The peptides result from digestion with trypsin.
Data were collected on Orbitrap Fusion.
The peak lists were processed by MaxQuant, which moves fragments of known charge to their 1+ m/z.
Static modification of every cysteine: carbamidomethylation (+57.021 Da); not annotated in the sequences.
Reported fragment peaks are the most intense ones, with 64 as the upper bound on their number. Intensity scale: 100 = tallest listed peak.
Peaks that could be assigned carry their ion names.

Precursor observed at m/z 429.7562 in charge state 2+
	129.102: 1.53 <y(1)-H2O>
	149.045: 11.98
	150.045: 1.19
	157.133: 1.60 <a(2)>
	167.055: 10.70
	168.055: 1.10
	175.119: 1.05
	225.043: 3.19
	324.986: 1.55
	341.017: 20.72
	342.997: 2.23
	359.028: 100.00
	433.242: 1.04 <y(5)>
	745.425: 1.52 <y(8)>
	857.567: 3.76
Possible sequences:
  IAQLAGASK, probability 90%
Mass error: +0.9 ppm; Cleavages seen: 2 of 8; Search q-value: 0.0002; Observed mass: 857.498 Da; Order taken from the database: A2-L4, A5-K9